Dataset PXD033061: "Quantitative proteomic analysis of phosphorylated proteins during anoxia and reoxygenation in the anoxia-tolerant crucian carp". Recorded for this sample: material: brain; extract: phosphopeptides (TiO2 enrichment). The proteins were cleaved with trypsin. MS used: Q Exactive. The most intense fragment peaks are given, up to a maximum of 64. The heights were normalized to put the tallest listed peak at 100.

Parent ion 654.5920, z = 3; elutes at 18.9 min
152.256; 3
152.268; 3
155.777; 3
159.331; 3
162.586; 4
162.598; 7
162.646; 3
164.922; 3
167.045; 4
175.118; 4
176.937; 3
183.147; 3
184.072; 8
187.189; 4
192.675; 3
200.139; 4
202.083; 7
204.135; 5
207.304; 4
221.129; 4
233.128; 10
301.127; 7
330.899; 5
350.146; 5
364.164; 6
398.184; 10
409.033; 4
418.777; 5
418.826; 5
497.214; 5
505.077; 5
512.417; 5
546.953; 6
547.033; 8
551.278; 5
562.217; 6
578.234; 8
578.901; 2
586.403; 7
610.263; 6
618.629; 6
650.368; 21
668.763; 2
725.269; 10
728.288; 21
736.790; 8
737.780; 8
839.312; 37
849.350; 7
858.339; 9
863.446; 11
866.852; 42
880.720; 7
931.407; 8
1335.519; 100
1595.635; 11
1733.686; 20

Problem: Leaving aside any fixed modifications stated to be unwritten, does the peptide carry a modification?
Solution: Yes, carbamidomethylation on C11 and carbamidomethylation on C14.

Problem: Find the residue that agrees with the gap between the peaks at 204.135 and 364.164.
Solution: Between the peaks lies a gap of 160.029, matching cysteine (C) with carbamidomethylation, for which the residue mass is 160.031.

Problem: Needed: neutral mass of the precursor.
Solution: Neutral mass = 3 × (m/z − 1.00728) = 1960.754 Da.

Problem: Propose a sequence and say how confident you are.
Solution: NDPYHPDHFNC[+57.0215]SNC[+57.0215]GK, very high, 99%

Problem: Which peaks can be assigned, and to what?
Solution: 202.083 (a2) | 204.135 (y2) | 301.127 (YH internal) | 350.146 (HPD internal) | 364.164 (y3) | 398.184 (PYH internal) | 497.214 (PDHF internal) | 562.217 (y9++) | 578.234 (y14+++) | 610.263 (PYHPD internal) | 725.269 (y6) | 736.790 (y12++) | 839.312 (y7) | 858.339 (y14-NH3++) | 866.852 (y14++) | 1335.519 (y11)